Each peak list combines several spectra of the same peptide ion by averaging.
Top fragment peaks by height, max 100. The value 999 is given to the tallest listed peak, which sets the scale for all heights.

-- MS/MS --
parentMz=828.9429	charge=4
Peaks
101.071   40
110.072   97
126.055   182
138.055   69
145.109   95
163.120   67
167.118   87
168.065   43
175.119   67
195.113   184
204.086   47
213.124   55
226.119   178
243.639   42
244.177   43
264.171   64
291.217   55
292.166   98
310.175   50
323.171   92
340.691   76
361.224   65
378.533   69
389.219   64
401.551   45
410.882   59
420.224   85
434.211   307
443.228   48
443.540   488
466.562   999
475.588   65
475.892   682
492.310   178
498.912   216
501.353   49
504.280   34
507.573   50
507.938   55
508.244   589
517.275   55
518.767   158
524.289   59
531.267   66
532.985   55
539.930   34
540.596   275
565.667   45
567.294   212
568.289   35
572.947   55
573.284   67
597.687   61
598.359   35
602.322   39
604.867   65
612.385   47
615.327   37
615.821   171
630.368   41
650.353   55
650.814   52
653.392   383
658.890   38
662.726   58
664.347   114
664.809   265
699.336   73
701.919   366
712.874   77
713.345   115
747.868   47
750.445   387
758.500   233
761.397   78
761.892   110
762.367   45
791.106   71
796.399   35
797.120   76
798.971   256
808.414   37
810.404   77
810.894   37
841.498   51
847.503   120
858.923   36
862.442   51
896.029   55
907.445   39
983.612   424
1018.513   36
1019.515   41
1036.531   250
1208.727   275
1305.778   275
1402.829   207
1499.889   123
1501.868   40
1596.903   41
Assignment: (+144.10)-VISHDRDS(+79.97)PPPPPPPPPPPQPQPTLK(+144.10)R (70%); (+144.10)-VIS(+79.97)HDRDSPPPPPPPPPPPQPQPTLK(+144.10)R (30%)
The site of the modification is ambiguous.
Marked peaks (top candidate): 101.07 [immonium Q], 110.07 [immonium H], 145.11 [tag ion], 167.12 [internal PP-CO], 175.12 [y1], 195.11 [internal PP], 226.12 [internal PQ], 244.18 [b1], 292.17 [internal PPP], 323.17 [b7^3], 389.22 [internal PPPP], 420.22 [internal PPPQ], 443.54 [b10^3], 475.89 [b11^3], 492.31 [y7^2], 508.24 [b12^3], 517.28 [internal PPPPQ], 518.77 [b8-H3PO4^2], 532.99 [y13^3], 540.60 [b13^3], 567.29 [b9-H3PO4^2], 572.95 [b14^3], 573.28 [b14^3 13C], 597.69 [y15^3], 604.87 [y9^2], 615.82 [b10-H3PO4^2], 653.39 [y10^2], 664.35 [b11-H3PO4^2], 664.81 [b10^2], 701.92 [y11^2], 712.87 [b12-H3PO4^2], 713.35 [b11^2], 750.45 [y12^2], 758.50 [y5], 761.40 [b13-H3PO4^2], 761.89 [b13-H3PO4^2 13C], 798.97 [y13^2], 847.50 [y14^2], 858.92 [b14^2], 896.03 [y15^2], 907.45 [b15^2], 983.61 [y7], 1036.53 [b8-H3PO4], 1208.73 [y9], 1305.78 [y10], 1402.83 [y11], 1499.89 [y12]

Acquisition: The sample analysed here came from Mus musculus. The technique used to fragment the peptides was HCD.